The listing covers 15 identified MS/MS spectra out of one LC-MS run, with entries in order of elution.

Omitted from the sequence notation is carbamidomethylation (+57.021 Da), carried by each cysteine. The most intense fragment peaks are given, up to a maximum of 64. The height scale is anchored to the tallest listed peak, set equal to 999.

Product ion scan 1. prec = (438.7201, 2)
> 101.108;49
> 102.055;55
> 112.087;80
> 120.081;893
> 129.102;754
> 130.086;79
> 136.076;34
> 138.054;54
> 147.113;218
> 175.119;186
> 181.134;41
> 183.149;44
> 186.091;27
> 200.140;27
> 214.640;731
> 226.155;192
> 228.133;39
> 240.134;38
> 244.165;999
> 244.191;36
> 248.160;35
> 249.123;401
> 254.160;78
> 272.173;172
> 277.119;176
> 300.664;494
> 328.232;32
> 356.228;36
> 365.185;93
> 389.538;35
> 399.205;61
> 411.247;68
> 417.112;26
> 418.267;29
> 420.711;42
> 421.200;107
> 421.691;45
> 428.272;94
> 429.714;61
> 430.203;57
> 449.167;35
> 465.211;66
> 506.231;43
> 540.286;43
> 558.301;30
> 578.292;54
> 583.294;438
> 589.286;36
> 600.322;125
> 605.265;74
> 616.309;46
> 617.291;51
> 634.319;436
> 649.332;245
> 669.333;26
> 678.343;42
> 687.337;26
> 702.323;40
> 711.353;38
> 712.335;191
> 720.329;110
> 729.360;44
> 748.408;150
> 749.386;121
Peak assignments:
mz,ion
102.06,imm. E
112.09,imm. R-NH3
120.08,imm. F
175.12,y1
249.12,a2
254.16,y2-H2O
272.17,y2
277.12,b2
300.66,y5^2+
365.19,y6^2+
411.25,y3-NH3
428.27,y3
429.71,p-H2O^2+
430.20,p-NH3^2+
449.17,b4
583.29,y5-NH3
600.32,y5
605.27,b5
702.32,b6
711.35,y6-H2O
712.34,y6-NH3
729.36,y6
First choice: FEGDRPR (prob. 99%)
Error: +0.8 ppm; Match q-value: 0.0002; Taxon: Marchantia polymorpha
Probably mixed in: KAGVYDPK [z=2] - y1 147.11, b2 200.14, y2 244.17, b4 356.23, b6 634.32, y6 678.34, y7 749.39

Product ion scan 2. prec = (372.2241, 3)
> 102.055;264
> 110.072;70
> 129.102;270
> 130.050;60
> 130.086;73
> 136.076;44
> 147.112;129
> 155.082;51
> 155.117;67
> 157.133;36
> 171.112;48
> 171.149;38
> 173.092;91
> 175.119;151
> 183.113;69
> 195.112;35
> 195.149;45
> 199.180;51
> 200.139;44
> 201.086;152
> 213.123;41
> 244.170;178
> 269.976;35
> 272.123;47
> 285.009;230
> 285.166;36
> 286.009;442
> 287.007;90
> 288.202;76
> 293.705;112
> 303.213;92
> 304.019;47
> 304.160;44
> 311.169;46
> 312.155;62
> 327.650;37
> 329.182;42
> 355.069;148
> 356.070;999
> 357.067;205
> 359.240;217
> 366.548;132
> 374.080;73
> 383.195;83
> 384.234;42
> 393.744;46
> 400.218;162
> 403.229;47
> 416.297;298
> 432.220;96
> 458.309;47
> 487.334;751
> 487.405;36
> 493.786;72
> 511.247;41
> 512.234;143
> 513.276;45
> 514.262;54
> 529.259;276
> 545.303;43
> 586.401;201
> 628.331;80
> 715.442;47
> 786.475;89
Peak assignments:
mz,ion
102.06,imm. E
129.10,y1-H2O
130.09,y1-NH3
147.11,y1
171.11,int. VA
173.09,int. AE-CO
183.11,b2-NH3
200.14,b2
201.09,int. AE
244.17,y4^2+
272.12,int. AEA
293.71,y5^2+
303.21,y2
311.17,b3-H2O
312.16,b3-NH3
329.18,b3
366.55,p-NH3^3+
383.20,b4-NH3
393.74,y7^2+
400.22,b4
416.30,y3
487.33,y4
493.79,y9^2+
511.25,b5-H2O
512.23,b5-NH3
529.26,b5
586.40,y5
628.33,b6
715.44,y6
786.48,y7
First choice: KAEAEVAIRK (prob. 99%)
Error: -0.1 ppm; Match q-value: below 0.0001; Taxon: Marchantia polymorpha

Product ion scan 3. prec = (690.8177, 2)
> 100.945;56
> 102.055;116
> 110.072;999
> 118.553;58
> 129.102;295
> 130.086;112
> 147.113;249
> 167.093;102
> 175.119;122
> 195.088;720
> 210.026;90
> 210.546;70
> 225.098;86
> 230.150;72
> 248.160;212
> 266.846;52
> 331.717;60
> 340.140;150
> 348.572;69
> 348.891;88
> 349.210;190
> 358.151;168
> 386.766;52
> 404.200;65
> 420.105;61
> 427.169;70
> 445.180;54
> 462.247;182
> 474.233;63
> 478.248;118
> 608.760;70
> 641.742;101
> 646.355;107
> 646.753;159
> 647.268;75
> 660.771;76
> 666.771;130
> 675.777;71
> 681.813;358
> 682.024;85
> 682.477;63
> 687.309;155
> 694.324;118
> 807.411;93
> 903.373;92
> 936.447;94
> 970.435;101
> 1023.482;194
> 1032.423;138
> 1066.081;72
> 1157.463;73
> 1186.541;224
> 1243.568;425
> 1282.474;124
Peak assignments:
mz,ion
102.06,imm. E
110.07,imm. H
129.10,y1-H2O
130.09,y1-NH3
147.11,y1
167.09,a2
195.09,b2
230.15,y2-H2O
248.16,y2
340.14,b3-H2O
349.21,y3
358.15,b3
427.17,b4-H2O
445.18,b4
478.25,y4
608.76,b11-H2O^2+
681.81,p-H2O^2+
687.31,b6
694.32,y6
807.41,y7
903.37,b8
936.45,y8
1023.48,y9
1032.42,b9
1186.54,y10
1243.57,y11
First choice: HGYSEISEETTK (prob. 99%)
Error: +0.3 ppm; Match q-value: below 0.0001

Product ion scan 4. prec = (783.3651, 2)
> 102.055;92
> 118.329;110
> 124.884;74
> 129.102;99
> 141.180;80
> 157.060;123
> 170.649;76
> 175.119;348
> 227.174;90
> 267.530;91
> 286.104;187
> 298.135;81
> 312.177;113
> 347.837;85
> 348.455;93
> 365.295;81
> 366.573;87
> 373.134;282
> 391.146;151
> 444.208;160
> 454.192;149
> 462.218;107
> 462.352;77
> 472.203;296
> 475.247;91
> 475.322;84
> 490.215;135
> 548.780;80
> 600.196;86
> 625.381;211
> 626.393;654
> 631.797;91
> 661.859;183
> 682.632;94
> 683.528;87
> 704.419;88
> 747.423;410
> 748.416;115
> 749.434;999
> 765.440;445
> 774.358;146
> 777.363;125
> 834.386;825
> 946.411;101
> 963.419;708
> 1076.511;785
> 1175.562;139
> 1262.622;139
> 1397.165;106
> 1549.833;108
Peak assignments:
mz,ion
102.06,imm. E
157.06,b2-H2O
175.12,y1
286.10,b3-H2O
312.18,y2
373.13,b4-H2O
391.15,b4
462.22,a5
472.20,b5-H2O
475.25,y3
490.22,b5
774.36,p-H2O^2+
777.36,y6
834.39,y7
946.41,y8-NH3
963.42,y8
1076.51,y9
1262.62,y11
First choice: SSESVLEGTNSYHR (prob. 99%)
Error: +2.5 ppm; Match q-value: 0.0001; Taxon: Marchantia polymorpha

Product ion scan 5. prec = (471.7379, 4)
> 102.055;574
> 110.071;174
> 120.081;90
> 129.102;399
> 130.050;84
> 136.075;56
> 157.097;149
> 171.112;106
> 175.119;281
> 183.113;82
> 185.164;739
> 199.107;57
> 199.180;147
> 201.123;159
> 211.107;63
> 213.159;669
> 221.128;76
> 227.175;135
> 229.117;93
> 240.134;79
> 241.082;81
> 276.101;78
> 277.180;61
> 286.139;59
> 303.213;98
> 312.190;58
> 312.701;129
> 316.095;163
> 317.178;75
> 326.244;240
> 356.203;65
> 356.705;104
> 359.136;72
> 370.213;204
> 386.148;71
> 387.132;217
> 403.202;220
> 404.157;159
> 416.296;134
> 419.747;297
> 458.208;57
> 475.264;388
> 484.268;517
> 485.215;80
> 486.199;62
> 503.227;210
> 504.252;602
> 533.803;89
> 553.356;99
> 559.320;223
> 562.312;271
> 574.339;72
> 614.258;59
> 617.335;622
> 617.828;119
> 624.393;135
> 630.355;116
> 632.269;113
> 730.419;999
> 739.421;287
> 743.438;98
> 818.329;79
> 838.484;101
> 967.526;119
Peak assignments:
mz,ion
102.06,imm. E
110.07,imm. H
175.12,y1
276.10,b2
277.18,y4^2+
286.14,int. EGV
303.21,y2
312.70,y5^2+
316.10,b3-NH3
356.20,y9^3+
370.21,y6^2+
386.15,b4-H2O
387.13,b4-NH3
404.16,b4
416.30,y3
419.75,y7^2+
475.26,y8-H2O^2+
484.27,y8^2+
485.22,b5-H2O
486.20,b5-NH3
503.23,b5
533.80,y9^2+
553.36,y4
562.31,y10^2+
614.26,b6-H2O
617.83,y11-H2O^2+
624.39,y5
632.27,b6
739.42,y6
818.33,b8
838.48,y7
967.53,y8
First choice: QM(ox)GAVEEGVEVDAHIKR (prob. 99%)
Error: +0.9 ppm; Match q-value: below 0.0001; Taxon: Marchantia polymorpha

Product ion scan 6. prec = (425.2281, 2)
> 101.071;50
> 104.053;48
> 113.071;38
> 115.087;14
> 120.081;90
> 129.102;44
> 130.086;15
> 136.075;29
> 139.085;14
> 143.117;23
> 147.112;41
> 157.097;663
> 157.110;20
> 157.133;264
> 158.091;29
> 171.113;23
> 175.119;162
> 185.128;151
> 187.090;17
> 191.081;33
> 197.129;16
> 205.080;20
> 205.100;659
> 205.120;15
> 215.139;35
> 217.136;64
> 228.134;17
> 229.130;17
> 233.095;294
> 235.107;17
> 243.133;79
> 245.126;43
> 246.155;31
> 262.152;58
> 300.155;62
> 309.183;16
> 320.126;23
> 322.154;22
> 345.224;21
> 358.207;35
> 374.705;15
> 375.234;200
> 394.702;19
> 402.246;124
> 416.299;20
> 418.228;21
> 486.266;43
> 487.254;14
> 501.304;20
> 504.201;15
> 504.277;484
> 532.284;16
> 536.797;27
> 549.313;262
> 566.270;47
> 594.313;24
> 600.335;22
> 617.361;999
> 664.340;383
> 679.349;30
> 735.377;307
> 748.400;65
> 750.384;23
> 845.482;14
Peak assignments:
mz,ion
104.05,imm. M
158.09,y1-NH3
175.12,y1
205.10,a2
215.14,int. IE-CO
233.10,b2
243.13,int. IE
245.13,y2-NH3
262.15,y2
309.18,y5^2+
358.21,y3-NH3
374.71,y6^2+
375.23,y3
486.27,y4-H2O
487.25,y4-NH3
504.28,y4
600.34,y5-NH3
617.36,y5
748.40,y6
First choice: TMIELSR (prob. 98%)
Error: -1.1 ppm; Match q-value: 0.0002

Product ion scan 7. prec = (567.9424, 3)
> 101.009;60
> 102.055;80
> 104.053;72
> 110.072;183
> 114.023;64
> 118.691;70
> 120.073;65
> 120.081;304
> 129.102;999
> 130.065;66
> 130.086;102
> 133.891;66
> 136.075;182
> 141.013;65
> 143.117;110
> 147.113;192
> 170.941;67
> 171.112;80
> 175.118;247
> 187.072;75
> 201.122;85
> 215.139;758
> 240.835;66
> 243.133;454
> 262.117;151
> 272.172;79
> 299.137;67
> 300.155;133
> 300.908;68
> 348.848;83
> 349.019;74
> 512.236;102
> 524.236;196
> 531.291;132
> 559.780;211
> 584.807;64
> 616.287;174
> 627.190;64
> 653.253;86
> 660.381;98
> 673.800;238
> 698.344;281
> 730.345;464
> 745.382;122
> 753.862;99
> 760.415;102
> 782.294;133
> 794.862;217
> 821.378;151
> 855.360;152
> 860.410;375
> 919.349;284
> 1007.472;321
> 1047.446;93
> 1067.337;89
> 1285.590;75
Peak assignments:
mz,ion
102.06,imm. E
104.05,imm. M
110.07,imm. H
175.12,y1
215.14,a2
243.13,b2
300.16,int. LDA
616.29,y10^2+
653.25,y5
673.80,y11^2+
698.34,y12-CH4SO^2+
730.35,y12^2+
782.29,y6
794.86,y13^2+
855.36,y7-CH4SO
919.35,y7
1047.45,y8
First choice: LELDAIKHESDM(ox)ER (prob. 99%)
Error: +0.8 ppm; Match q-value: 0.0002

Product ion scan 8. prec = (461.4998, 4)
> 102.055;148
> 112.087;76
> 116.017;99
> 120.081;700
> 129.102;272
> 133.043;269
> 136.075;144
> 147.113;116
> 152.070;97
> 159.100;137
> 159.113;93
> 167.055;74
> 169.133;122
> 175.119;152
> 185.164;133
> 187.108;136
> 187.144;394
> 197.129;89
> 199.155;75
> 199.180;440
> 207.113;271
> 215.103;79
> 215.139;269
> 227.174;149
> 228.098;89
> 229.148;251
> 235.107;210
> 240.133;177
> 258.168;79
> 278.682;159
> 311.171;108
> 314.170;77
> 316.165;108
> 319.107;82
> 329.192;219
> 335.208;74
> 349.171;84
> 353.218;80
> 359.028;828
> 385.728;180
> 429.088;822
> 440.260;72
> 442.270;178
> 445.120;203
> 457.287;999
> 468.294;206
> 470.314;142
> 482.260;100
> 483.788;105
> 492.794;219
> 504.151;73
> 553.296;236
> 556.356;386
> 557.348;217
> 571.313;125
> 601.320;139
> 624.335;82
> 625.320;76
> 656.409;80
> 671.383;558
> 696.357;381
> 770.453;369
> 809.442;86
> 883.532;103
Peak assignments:
mz,ion
102.06,a1
112.09,imm. R-NH3
129.10,y1-H2O
133.04,imm. C(cam)
147.11,y1
229.15,y4^2+
240.13,b2-H2O
278.68,y5^2+
314.17,int. LEA
319.11,int. GCT
353.22,b3-H2O
385.73,y7^2+
440.26,y4-NH3
442.27,y8^2+
457.29,y4
482.26,b4-H2O
483.79,y9-H2O^2+
492.79,y9^2+
553.30,b5-H2O
556.36,y5
571.31,b5
601.32,y11^2+
624.34,b6-H2O
625.32,b6-NH3
671.38,y6
770.45,y7
883.53,y8
First choice: EKLEAAGCTLVDVPGRK (prob. 99%)
Error: +1.7 ppm; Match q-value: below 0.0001; Taxon: Marchantia polymorpha

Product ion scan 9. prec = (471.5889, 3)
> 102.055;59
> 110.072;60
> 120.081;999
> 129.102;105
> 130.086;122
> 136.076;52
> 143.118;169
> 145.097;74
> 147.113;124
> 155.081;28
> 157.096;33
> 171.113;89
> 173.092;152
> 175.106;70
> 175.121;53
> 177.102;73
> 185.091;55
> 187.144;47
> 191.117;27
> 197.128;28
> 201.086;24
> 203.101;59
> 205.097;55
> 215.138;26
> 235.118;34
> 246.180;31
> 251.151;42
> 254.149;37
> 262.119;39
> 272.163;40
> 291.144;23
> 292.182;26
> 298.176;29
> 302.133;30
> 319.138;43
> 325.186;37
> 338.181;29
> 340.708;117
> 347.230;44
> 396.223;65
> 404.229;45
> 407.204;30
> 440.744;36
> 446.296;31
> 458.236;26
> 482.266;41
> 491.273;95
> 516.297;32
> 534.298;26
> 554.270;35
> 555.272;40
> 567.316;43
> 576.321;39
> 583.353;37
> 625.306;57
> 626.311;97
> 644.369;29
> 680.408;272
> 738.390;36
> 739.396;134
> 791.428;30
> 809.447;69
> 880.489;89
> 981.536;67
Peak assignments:
mz,ion
102.06,imm. E
110.07,imm. H
120.08,imm. F
129.10,y1-H2O
130.09,y1-NH3
143.12,int. GL-CO
145.10,int. TA-CO
147.11,y1
155.08,int. TA-H2O
171.11,int. GL
173.09,int. TA
177.10,int. GF-CO
201.09,int. AE
205.10,int. GF
215.14,y4-NH3^2+
235.12,int. PH
246.18,y2
262.12,b3
291.14,a4
292.18,y5^2+
302.13,int. TAE
319.14,b4
338.18,int. HVT
340.71,y6^2+
347.23,y3
396.22,y7-H2O^2+
440.74,y8^2+
446.30,y4
482.27,y9-H2O^2+
491.27,y9^2+
567.32,y11-H2O^2+
576.32,y11^2+
583.35,y5
680.41,y6
809.45,y7
880.49,y8
981.54,y9
First choice: GGFGLTAEPHVTVK (prob. 99%)
Error: -0.8 ppm; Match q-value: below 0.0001

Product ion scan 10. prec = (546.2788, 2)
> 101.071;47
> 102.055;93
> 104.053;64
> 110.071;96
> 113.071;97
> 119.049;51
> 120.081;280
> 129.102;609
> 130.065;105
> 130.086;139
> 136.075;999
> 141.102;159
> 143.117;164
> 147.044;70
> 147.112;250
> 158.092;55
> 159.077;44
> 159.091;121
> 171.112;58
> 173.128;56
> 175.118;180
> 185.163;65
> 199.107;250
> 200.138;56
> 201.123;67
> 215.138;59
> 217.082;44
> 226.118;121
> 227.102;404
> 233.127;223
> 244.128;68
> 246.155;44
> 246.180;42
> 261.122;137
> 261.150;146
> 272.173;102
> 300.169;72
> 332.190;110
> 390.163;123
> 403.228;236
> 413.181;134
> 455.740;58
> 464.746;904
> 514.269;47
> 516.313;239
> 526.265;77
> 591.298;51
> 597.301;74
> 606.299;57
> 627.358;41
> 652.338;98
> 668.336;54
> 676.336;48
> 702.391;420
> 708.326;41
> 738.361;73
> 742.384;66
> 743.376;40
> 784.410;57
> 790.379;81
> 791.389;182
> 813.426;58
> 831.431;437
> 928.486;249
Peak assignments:
mz,ion
102.06,imm. E
129.10,y1-H2O
130.09,y1-NH3
136.08,imm. Y
147.11,y1
159.09,imm. W
199.11,int. PE-CO
227.10,int. PE
233.13,a2
244.13,y2-NH3
261.12,b2
272.17,int. WL-CO
300.17,int. WL
332.19,y3
390.16,b3
403.23,y4
413.18,int. PEW
455.74,y8-H2O^2+
464.75,y8^2+
516.31,y5
526.27,int. PEWL
597.30,int. PEWLA
668.34,int. PEWLAA
702.39,y6
813.43,y7-H2O
831.43,y7
928.49,y8
First choice: YPEWLAANK (prob. 99%)
Error: -1.6 ppm; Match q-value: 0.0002

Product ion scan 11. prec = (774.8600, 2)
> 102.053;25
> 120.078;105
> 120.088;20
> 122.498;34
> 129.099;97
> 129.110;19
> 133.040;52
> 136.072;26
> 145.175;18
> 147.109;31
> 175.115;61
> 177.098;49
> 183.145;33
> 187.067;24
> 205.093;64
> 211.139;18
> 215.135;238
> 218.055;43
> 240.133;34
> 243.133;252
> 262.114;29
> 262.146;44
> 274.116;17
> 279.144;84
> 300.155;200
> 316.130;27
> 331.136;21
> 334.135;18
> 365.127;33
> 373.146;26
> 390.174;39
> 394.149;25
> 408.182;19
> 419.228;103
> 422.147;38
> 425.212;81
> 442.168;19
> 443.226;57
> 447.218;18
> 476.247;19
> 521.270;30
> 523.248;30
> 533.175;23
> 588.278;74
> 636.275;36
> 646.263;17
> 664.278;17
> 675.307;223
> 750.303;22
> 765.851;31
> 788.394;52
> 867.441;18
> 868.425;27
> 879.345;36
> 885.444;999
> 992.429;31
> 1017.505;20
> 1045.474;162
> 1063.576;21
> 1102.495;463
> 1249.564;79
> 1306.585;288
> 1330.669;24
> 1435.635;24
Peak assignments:
mz,ion
243.13,b2
300.16,b3
365.13,int. FGC
419.23,a4
422.15,int. GFGC
425.21,y3
443.23,y7^2+
447.22,b4
588.28,y4
636.28,a6
646.26,b6-H2O
664.28,b6
675.31,y5
765.85,p-H2O^2+
788.39,y6
867.44,y7-H2O
868.43,y7-NH3
885.44,y7
1045.47,y8
1102.50,y9
1249.56,y10
1306.59,y11
1435.64,y12
First choice: LEGFGCPISYYSR (prob. 99%)
Error: -1.6 ppm; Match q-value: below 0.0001

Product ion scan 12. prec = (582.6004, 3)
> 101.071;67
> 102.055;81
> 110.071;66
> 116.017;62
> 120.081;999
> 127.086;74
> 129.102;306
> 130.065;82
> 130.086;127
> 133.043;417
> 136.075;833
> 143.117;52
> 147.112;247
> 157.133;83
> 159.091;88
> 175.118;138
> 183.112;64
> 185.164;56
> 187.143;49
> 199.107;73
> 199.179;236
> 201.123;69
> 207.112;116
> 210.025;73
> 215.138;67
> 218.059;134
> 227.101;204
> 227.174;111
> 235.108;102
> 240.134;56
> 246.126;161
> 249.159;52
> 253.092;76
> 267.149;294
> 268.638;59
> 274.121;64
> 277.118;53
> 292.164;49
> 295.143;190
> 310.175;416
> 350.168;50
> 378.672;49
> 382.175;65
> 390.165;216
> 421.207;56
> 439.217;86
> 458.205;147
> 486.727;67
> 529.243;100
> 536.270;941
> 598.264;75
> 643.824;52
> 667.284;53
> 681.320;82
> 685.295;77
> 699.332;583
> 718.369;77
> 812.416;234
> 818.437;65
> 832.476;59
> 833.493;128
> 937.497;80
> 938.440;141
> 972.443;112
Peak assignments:
mz,ion
102.06,imm. E
120.08,imm. F
129.10,y1-H2O
130.09,y1-NH3
133.04,imm. C(cam)
136.08,imm. Y
147.11,y1
199.11,int. PE-CO
207.11,int. YA-CO
227.10,int. PE
235.11,int. YA
246.13,int. CI-CO
267.15,a2
268.64,y4^2+
274.12,int. CI
292.16,y2-H2O
295.14,b2
310.18,y2
350.17,y5^2+
382.18,int. FYA
390.17,int. YPE
421.21,y3-H2O
439.22,y3
458.21,b3
486.73,y7^2+
529.24,b4
536.27,y4
598.26,b5-H2O
681.32,y5-H2O
685.30,b6-H2O
699.33,y5
812.42,y6
972.44,y7
First choice: FFYASSACIYPEYK (prob. 99%)
Error: -0.8 ppm; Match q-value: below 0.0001; Taxon: Marchantia polymorpha

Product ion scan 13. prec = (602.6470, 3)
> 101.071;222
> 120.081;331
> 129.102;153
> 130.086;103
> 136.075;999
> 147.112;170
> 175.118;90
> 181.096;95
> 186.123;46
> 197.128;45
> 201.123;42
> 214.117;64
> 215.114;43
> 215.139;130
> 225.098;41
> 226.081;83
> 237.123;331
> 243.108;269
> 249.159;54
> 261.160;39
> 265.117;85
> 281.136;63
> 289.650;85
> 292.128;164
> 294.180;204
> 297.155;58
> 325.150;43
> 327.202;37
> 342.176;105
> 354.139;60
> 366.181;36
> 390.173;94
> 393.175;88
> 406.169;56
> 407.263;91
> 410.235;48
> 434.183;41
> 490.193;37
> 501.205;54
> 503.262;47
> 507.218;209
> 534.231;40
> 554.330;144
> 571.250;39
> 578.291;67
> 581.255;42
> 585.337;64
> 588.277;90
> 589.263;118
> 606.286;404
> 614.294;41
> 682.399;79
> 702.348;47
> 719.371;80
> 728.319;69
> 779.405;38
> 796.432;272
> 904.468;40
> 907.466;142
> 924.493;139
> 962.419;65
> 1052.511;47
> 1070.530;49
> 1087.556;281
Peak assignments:
mz,ion
101.07,imm. Q
120.08,imm. F
129.10,y1-H2O
130.09,y1-NH3
136.08,imm. Y
147.11,y1
186.12,int. NV-CO
214.12,int. NV
215.11,int. QN-CO
237.12,a2
243.11,int. QN
261.16,int. FL
265.12,b2
292.13,int. YQ
294.18,y2
327.20,int. NVI
342.18,int. QNV
390.17,int. NQF
393.18,b3
406.17,int. YQN
407.26,y3
490.19,b4-NH3
503.26,int. NQFL
507.22,b4
534.23,int. YQNQ
554.33,y4
578.29,a5
588.28,b5-H2O
589.26,b5-NH3
606.29,b5
702.35,b6-NH3
719.37,b6
779.41,y6-NH3
796.43,y6
907.47,y7-NH3
924.49,y7
1070.53,y8-NH3
1087.56,y8
First choice: TYQNVIYQNQFLFK (prob. 99%)
Error: +2.4 ppm; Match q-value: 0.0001

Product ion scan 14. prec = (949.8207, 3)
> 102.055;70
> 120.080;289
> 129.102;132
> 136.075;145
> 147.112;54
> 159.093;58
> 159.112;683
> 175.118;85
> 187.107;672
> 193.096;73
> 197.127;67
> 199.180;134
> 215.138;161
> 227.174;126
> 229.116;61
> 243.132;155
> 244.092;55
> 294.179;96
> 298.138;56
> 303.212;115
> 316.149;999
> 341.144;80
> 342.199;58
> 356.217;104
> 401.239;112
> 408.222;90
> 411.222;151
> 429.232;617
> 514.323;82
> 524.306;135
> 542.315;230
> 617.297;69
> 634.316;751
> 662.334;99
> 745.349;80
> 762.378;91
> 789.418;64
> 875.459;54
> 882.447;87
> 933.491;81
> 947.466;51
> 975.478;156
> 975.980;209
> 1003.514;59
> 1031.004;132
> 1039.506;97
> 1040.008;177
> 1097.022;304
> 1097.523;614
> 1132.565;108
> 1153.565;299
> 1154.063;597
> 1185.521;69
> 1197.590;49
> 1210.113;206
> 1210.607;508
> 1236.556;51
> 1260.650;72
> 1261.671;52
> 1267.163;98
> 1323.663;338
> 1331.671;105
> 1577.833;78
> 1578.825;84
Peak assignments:
mz,ion
102.06,imm. E
120.08,imm. F
129.10,y1-H2O
147.11,y1
159.11,a2
187.11,b2
199.18,int. IL-CO
215.14,int. EI-CO
227.17,int. IL
229.12,int. VE
243.13,int. EI
244.09,int. DQ
294.18,y2
298.14,b3-H2O
316.15,b3
341.14,int. PEN
342.20,int. VEI
356.22,int. EIL
401.24,a4
408.22,y3
411.22,b4-H2O
429.23,b4
514.32,a5
524.31,b5-H2O
542.32,b5
634.32,y5
745.35,y6-NH3
762.38,y6
789.42,y13^2+
875.46,y7
882.45,y15^2+
975.48,y17^2+
975.98,y17^2+ isotope
1003.51,y8
1031.00,y18-NH3^2+
1039.51,y18^2+
1040.01,y18^2+ isotope
1097.02,y19^2+
1097.52,y19^2+ isotope
1132.57,y9
1153.57,y20^2+
1154.06,y20^2+ isotope
1210.11,y21^2+
1210.61,y21^2+ isotope
1260.65,y10
1577.83,y13
1578.83,y13 isotope
First choice: SVEILIDQGEADGFLKEQLQPENFK (prob. 99%)
Error: +2.3 ppm; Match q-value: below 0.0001; Taxon: Marchantia polymorpha

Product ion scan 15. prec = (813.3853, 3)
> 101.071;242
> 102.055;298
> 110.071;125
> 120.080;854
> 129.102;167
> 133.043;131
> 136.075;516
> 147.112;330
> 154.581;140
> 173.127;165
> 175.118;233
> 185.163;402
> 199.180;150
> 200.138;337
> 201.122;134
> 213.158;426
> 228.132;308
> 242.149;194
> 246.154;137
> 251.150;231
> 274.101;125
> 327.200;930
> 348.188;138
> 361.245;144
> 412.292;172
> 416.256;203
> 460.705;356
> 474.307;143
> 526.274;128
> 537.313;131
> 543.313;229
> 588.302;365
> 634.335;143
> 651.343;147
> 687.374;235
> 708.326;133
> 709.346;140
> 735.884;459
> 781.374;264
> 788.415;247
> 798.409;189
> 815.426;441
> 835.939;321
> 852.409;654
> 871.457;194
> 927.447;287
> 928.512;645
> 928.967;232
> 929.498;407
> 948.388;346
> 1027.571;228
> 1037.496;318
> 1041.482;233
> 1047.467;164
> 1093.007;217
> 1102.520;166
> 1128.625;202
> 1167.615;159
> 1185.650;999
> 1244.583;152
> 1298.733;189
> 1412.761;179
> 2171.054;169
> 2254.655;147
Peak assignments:
mz,ion
102.06,imm. E
110.07,imm. H
120.08,imm. F
129.10,y1-H2O
147.11,y1
251.15,b2
274.10,int. GSE
361.25,y3
634.34,y6
651.34,b6
781.37,y7
788.42,y8-CH4SO
798.41,b7
852.41,y8
927.45,b8
1041.48,b10
First choice: LHISAEFEGGSEESIAM(ox)SGEITK (prob. 90%)
Error: +0.9 ppm; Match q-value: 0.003; Taxon: Marchantia polymorpha

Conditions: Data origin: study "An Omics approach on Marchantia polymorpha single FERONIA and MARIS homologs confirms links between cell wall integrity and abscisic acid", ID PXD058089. Sample organism: Marchantia polymorpha. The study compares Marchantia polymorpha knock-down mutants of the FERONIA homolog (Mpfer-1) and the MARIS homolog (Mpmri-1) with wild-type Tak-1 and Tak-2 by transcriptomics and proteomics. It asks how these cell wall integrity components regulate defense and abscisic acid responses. The sample: run type: fraction series; material: thallus with rhizoids; pooled conditions: Tak-1, Tak-2, Mpfer-1, Mpmri-1; extract: strong cation exchange fractionation; fraction: SCX fraction 8. The peptides result from digestion with trypsin. The fragmentation method was HCD, and the measurements were made on Q Exactive Plus.